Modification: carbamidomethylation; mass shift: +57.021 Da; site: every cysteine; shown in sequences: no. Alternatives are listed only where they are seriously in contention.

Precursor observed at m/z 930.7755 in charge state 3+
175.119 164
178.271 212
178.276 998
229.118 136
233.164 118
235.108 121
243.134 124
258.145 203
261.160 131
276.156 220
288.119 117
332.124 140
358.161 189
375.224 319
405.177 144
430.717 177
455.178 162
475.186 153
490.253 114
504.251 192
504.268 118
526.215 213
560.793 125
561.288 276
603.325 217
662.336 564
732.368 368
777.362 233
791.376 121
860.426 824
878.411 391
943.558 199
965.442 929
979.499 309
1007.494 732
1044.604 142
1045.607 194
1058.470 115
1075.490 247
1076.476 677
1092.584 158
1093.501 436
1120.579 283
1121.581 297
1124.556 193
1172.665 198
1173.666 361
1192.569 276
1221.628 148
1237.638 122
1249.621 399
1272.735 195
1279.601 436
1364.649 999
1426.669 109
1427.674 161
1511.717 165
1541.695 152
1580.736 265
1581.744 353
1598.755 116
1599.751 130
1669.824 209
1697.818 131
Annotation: 1364.649 (b11), 965.442 (y9), 860.426 (b7), 1007.494 (b8), 1076.476 (y10-NH3), 662.336 (y6), 1279.601 (y12), 1093.501 (y10), 1249.621 (b10), 878.411 (y8), 732.368 (b6), 1581.744 (b13-H2O M+1), 375.224 (y3), 979.499 (a8), 1121.581 (b9 M+1), 1120.579 (b9), 1192.569 (y11), 561.288 (y5), 1580.736 (b13-H2O), 1075.490 (y10-H2O), 777.362 (y7), 276.156 (y2), 603.325 (b5), 1669.824 (a14), 258.145 (y2-H2O), 504.251 (b8 2+), 358.161 (internal-LED), 430.717 (b7 2+), 1511.717 (b12), 1427.674 (y13 M+1), 1092.584 (a9), 1541.695 (y14), 1221.628 (a10), 405.177 (internal-FEQ), 229.118 (internal-EV), 1697.818 (b14), 261.160 (internal-FL), 1599.751 (b13 M+1), 560.793 (b9 2+), 243.134 (internal-LE), 235.108 (internal-FS), 233.164 (internal-FL-CO), 504.268 (y4), 288.119 (internal-TGE), 1598.755 (b13), 1426.669 (y13)
Call: VREAFEQFLEDFSVQSTDTGEVEK
Probability: 99%
Mods: none
Mass error: +0.5 ppm
Matched intensity: 77%
Bonds covered: 18 of 23
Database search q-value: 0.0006
Source protein: DNA replication licensing factor MCM6 (MCM6, P53091)
Protein's organism: Saccharomyces cerevisiae
Stretches of unproven order: V1-F5, E23-K24

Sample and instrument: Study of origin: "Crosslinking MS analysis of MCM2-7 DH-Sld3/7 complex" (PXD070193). This sample is of Saccharomyces cerevisiae origin. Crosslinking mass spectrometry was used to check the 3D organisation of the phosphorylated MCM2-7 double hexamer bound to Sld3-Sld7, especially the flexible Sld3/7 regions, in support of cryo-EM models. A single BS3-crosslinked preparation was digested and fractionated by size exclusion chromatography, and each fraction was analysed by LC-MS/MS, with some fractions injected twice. The protein sample was treated with trypsin for digestion. The spectra were recorded on Orbitrap Fusion Lumos.